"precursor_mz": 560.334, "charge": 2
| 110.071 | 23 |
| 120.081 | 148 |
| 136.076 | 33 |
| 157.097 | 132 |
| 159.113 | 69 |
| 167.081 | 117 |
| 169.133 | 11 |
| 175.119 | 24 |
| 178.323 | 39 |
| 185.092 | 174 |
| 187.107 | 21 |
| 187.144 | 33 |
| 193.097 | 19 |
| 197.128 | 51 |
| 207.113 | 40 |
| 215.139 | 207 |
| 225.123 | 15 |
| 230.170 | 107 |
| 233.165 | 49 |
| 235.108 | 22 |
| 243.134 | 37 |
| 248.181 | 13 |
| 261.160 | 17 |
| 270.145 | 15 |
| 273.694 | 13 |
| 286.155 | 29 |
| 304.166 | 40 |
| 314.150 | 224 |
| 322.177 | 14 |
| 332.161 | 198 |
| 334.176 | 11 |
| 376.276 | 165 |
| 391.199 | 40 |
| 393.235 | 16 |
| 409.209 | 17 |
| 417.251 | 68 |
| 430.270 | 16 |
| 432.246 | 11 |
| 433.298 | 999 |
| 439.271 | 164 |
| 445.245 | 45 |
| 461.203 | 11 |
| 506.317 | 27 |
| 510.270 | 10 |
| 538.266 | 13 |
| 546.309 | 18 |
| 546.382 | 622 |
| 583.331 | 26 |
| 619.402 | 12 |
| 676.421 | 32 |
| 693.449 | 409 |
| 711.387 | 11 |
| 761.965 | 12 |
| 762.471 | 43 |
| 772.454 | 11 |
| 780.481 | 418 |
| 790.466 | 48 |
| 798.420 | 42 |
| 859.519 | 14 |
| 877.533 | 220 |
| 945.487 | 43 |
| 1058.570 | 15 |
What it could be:
  ELPSFLGK(+229.16) - 99%
PTMs: a TMT 6/10/11-plex tag on K8
Chemical formula: C50[13C]4H87N10[15N]O14
Monoisotopic mass: 1118.6539 Da
Explained intensity: 84%
Bonds covered: 6 of 7
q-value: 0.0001
Protein: Protein S100-A4 (S100A4, P26447)
Protein positions: 41-48
Taxon: Homo sapiens
Precursor neutral mass: 1118.653 Da
Order not shown by the fragments: E1-L2
What each peak is:
| 110.071 | 23 | = none
| 120.081 | 148 | = imm. F
| 136.076 | 33 | = none
| 157.097 | 132 | = int PS-CO
| 159.113 | 69 | = none
| 167.081 | 117 | = int PS-H2O
| 169.133 | 11 | = none
| 175.119 | 24 | = none
| 178.323 | 39 | = none
| 185.092 | 174 | = int PS
| 187.107 | 21 | = none
| 187.144 | 33 | = none
| 193.097 | 19 | = none
| 197.128 | 51 | = none
| 207.113 | 40 | = int SF-CO
| 215.139 | 207 | = a2
| 225.123 | 15 | = b2-H2O
| 230.170 | 107 | = whole tag
| 233.165 | 49 | = int FL-CO
| 235.108 | 22 | = int SF
| 243.134 | 37 | = b2
| 248.181 | 13 | = none
| 261.160 | 17 | = int FL
| 270.145 | 15 | = none
| 273.694 | 13 | = none
| 286.155 | 29 | = none
| 304.166 | 40 | = none
| 314.150 | 224 | = int PSF-H2O
| 322.177 | 14 | = b3-H2O
| 332.161 | 198 | = int PSF
| 334.176 | 11 | = none
| 376.276 | 165 | = y1
| 391.199 | 40 | = none
| 393.235 | 16 | = none
| 409.209 | 17 | = b4-H2O
| 417.251 | 68 | = none
| 430.270 | 16 | = y6-H2O^2
| 432.246 | 11 | = none
| 433.298 | 999 | = y2
| 439.271 | 164 | = y6^2
| 445.245 | 45 | = int LPSF
| 461.203 | 11 | = none
| 506.317 | 27 | = none
| 510.270 | 10 | = none
| 538.266 | 13 | = none
| 546.309 | 18 | = none
| 546.382 | 622 | = y3
| 583.331 | 26 | = none
| 619.402 | 12 | = none
| 676.421 | 32 | = y4-NH3
| 693.449 | 409 | = y4
| 711.387 | 11 | = none
| 761.965 | 12 | = none
| 762.471 | 43 | = y5-H2O
| 772.454 | 11 | = none
| 780.481 | 418 | = y5
| 790.466 | 48 | = none
| 798.420 | 42 | = none
| 859.519 | 14 | = y6-H2O
| 877.533 | 220 | = y6
| 945.487 | 43 | = none
| 1058.570 | 15 | = none

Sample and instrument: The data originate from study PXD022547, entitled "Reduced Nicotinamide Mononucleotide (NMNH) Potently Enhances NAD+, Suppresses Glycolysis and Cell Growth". The material is from Homo sapiens. Experimental condition: material: cultured cells. Digest: trypsin. Instrument used: Orbitrap Fusion Lumos. Fragmentation used: HCD.